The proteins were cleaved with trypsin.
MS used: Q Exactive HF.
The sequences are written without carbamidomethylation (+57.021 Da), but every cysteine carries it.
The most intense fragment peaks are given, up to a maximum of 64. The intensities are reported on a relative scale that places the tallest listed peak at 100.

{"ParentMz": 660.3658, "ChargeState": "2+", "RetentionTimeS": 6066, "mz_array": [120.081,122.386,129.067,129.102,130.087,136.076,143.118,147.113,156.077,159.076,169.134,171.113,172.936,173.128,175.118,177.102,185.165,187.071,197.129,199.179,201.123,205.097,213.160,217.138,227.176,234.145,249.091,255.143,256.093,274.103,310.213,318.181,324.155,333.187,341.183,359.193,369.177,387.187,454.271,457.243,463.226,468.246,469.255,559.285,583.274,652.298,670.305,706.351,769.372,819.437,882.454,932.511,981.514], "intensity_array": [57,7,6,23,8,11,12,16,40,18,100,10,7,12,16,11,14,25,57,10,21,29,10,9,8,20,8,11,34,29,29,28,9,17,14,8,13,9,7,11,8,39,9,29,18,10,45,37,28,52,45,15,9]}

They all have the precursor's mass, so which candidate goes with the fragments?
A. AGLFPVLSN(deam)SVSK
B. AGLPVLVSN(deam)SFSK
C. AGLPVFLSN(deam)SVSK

B, namely AGLPVLVSN(deam)SFSK. Matched fragment ions of the b and y series: 3 for A, 9 for B and 5 for C.

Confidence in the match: 99%
Marked peaks:
147.113  y1 +K
234.145  y2 +S
468.246  y4 +SF
583.274  y5 +N(deam)
670.305  y6 +S
769.372  y7 +V
882.454  y8 +L
981.514  y9 +V
129.067  b2 +AG
129.102  y1-H2O
130.087  y1-NH3
652.298  y6-H2O
310.213  int LPV
120.081  imm. F